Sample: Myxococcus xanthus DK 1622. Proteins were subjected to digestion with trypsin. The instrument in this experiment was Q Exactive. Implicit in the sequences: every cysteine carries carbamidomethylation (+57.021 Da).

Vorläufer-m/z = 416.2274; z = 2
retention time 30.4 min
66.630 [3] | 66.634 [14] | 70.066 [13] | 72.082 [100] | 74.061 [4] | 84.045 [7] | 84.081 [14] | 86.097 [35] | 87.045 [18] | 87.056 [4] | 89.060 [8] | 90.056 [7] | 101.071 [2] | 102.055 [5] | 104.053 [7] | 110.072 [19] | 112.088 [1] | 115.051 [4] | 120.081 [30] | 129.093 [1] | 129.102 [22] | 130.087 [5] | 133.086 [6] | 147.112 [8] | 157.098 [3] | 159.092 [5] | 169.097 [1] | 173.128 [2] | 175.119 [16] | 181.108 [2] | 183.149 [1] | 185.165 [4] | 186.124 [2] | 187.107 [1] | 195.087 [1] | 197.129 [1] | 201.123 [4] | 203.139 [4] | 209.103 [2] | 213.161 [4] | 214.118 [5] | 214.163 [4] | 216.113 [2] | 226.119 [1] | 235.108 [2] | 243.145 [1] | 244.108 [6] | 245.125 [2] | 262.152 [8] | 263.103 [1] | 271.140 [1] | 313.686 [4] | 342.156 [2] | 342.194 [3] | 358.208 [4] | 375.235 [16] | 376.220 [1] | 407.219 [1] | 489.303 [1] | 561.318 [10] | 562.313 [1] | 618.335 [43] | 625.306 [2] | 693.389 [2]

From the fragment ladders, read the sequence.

The neutral mass calculated from the precursor m/z 416.2274 and charge 2+ is 830.440 Da.

Reading the y ions from the C-terminus, with water plus a proton (19.018) as the start:
y1 175.119: +156.101 = R
y2 262.152: +87.033 = S
y3 375.235: +113.083 = L/I
y4 561.318: +186.083 = W
y5 618.335: +57.017 = G
Whole peptide (MH+) minus the last y ion: 213.11 = tentatively G + R, or N + V, order unknown

From the N-terminus, the b series, with one proton (1.007) as its origin:
b ion 115.051: +114.044 = a mass that would fit N, or G + G
b ion 214.118: +99.067 = V
b ion 271.140: +57.022 = G

Sequence with mass gaps: [114.044]VGWLSR. L is written for L/I.

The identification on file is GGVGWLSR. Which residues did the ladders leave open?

- GG: calculated 114.043, observed 114.044
The whole peptide comes to 830.440 Da, against 830.440 measured.

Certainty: very strong
Peak identities:
| m/z | ion |
|---|---|
| 72.082 | immonium V |
| 86.097 | immonium L/I |
| 87.056 | a2 |
| 112.088 | immonium R-NH3 |
| 115.051 | b2 |
| 129.102 | internal-GV-CO |
| 157.098 | internal-GV |
| 159.092 | immonium W |
| 173.128 | internal-LS-CO |
| 175.119 | y1 |
| 186.124 | a3 |
| 201.123 | internal-LS |
| 214.118 | b3 |
| 216.113 | internal-GW-CO |
| 243.145 | a4 |
| 244.108 | internal-GW |
| 245.125 | y2-NH3 |
| 262.152 | y2 |
| 271.140 | b4 |
| 358.208 | y3-NH3 |
| 375.235 | y3 |
| 407.219 | precursor-H2O²⁺ |
| 561.318 | y4 |
| 618.335 | y5 |